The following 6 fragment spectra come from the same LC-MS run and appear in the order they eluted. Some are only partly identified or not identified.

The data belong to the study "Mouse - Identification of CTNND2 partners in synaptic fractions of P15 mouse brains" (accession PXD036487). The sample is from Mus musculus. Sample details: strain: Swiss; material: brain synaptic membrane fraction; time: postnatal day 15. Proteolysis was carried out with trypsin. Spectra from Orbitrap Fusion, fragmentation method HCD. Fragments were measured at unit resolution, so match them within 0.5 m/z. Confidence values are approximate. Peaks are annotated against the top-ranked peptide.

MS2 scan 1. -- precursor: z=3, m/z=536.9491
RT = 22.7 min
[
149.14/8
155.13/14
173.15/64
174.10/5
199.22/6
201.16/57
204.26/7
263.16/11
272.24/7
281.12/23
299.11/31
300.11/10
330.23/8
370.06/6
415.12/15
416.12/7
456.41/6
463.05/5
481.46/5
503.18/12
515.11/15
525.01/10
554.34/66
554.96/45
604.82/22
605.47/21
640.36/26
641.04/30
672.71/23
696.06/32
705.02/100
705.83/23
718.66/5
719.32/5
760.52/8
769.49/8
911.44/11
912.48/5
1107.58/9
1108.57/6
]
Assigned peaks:
y13++	705.02
y10++	554.34
a2+	173.15
b2+	201.16
y13-H2O++	696.06
y12++	640.36
y11++	604.82
y8+	911.44
y10+	1107.58
y14-H2O++	760.52
y14++	769.49
b3+	330.23
y2+	204.26
y10+ iso1	1108.57
y8++	456.41
y8+ iso1	912.48
ID: AEEATPVTALRHEGK, confident, 99%
PTMs: none
Mass error: -0.8 ppm
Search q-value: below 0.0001
Observed mass: 1607.825 Da

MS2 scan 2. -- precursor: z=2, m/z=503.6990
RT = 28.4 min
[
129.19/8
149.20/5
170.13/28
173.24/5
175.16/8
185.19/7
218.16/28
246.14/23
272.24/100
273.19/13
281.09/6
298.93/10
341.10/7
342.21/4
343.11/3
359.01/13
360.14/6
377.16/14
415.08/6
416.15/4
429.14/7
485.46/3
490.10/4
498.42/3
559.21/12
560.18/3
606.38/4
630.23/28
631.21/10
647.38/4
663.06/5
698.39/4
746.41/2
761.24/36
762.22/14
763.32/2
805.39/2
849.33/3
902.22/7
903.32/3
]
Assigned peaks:
b8+	761.24
y6+	630.23
y2+	246.14
b8+ iso1	762.22
b4+	377.16
b4-H2O+	359.01
y6+ iso1	631.21
y1+	175.16
ID: ESCGDGPDAR, probable, 85%
PTMs: none
Mass error: +1.3 ppm
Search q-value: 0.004
Observed mass: 1005.383 Da

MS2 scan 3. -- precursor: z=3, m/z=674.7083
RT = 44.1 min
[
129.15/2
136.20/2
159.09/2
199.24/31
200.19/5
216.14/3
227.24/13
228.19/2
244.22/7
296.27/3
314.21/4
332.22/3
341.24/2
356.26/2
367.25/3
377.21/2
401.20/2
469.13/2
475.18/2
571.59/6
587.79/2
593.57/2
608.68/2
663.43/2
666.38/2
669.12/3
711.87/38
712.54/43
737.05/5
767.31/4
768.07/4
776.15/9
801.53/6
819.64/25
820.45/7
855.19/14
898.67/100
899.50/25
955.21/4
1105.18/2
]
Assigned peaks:
y17++	898.67
y13++	711.87
a2+	199.24
y15++	819.64
y16++	855.19
b2+	227.24
y14++	776.15
y7+	801.53
y10++	571.59
y18++	955.21
b4-H2O+	367.25
b3-H2O+	296.27
y13+++	475.18
y12++	663.43
b14-H2O++	666.38
y7++	401.20
ID: LISASQPALPQDGAQTLRR, confident, 99%
PTMs: none
Mass error: +0.6 ppm
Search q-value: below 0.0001
Observed mass: 2021.103 Da

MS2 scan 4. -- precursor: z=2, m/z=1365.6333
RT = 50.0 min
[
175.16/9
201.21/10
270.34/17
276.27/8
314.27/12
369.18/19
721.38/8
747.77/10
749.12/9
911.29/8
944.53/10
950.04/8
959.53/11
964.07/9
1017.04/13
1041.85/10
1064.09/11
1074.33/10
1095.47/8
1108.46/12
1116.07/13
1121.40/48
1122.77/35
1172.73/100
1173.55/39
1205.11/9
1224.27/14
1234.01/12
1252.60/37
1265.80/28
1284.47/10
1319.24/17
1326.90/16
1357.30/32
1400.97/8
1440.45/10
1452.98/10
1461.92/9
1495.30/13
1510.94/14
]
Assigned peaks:
y21++	1172.73
y23++	1265.80
b4-H2O+	369.18
b3-H2O+	270.34
b2+	201.21
y1+	175.16
y2+	276.27
y6+	721.38
ID: SLSVPTDSGVTSVDYDEEQKTSETR, possible, 60%
Observed mass: 2729.252 Da

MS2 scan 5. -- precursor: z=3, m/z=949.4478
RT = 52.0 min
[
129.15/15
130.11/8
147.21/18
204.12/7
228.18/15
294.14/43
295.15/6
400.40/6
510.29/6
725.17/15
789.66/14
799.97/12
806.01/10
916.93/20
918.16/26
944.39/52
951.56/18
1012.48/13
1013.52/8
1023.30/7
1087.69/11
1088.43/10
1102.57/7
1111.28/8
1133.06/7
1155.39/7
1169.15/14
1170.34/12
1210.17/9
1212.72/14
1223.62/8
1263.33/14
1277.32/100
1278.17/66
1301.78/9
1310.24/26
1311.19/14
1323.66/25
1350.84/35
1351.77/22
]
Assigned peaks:
b21++	1277.32
y2+	294.14
b22++	1350.84
y14++	918.16
y21++	1310.24
y1+	147.21
b2+	228.18
y11++	725.17
y1-H2O+	129.15
b19++	1169.15
y12++	789.66
b20++	1212.72
b9+	1012.48
b18++	1087.69
y19++	1210.17
b9+ iso1	1013.52
y4+	510.29
a4+	400.40
ID: VQAEAERLDQEEAQYQREYSEFK, confident, 99%
PTMs: none
Mass error: +2.1 ppm
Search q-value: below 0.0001
Observed mass: 2845.322 Da

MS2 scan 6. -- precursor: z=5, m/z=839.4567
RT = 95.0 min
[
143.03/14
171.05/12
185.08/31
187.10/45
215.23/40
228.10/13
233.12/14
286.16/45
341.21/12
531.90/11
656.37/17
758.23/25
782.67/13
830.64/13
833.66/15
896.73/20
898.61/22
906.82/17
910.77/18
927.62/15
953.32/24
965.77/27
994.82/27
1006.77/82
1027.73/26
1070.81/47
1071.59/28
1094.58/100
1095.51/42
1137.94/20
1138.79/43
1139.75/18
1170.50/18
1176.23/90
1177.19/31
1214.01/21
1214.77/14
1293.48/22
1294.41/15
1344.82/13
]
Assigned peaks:
y21++ or y31+++	1094.58
y33+++	1176.23
y30+++	1070.81
b3+	286.16
a2+	187.10
b2+	215.23
y29+++	1027.73
y18++	953.32
y25++	1293.48
y34+++	1214.01
y17++	896.73
y32+++	1137.94
b17++	910.77
y6+	656.37
b8+	782.67
ID: TLAVGLINMAEVMQHPNEGALVLGLHSNVKDVSVPVAEIK, probable, 90%
PTMs: none
Mass error: +2.0 ppm
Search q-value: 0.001
Observed mass: 4192.247 Da